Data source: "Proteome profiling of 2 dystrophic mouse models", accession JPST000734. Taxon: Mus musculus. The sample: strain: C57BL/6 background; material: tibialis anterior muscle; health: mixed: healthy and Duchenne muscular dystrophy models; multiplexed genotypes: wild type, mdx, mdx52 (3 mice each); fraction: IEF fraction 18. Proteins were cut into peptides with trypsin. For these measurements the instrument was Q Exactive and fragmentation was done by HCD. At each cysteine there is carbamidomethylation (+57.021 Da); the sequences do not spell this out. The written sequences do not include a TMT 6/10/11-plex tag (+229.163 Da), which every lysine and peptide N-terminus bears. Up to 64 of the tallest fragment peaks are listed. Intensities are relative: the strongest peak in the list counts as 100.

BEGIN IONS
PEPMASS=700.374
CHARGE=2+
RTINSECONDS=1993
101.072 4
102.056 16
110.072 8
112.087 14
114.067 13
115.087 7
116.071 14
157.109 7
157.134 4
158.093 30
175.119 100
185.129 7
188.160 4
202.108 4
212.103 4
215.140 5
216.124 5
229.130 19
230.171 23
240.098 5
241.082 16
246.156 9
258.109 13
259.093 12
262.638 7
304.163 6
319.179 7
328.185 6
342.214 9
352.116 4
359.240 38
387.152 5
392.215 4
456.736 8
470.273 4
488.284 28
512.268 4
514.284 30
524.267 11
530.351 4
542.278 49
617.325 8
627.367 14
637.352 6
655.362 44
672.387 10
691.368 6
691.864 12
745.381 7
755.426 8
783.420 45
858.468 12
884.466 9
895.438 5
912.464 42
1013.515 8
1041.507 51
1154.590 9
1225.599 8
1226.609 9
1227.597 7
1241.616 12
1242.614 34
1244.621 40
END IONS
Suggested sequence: D(-h2o)QSLQEELAR
Probability correct: 0.75
Other candidates: DQS(-h2o)LQEELAR, probability 0.15
From protein: Alpha-actinin-2 (Actn2, Q9JI91)
Taxon: Mus musculus
Measured neutral mass: 1398.733 Da
Annotated peaks, assuming the first:
101.072	imm Q
102.056	imm E
112.087	imm R-NH3
157.109	y1-H2O
157.134	internal LA-CO
158.093	y1-NH3
175.119	y1
185.129	internal LA
229.130	y2-NH3
230.171	tag ion
240.098	internal QE-H2O
241.082	internal EE-H2O
246.156	y2
258.109	internal QE
259.093	internal EE
342.214	y3-NH3
359.240	y3
387.152	internal QEE
470.273	y4-H2O
488.284	y4
514.284	a3
524.267	b3-H2O
542.278	b3
617.325	y5
627.367	a4
637.352	b4-H2O
655.362	b4
691.368	p-H2O++
691.864	p-NH3++
745.381	y6
755.426	a5
783.420	b5
858.468	y7
884.466	a6
895.438	b6-NH3
912.464	b6
1013.515	a7
1041.507	b7
1154.590	b8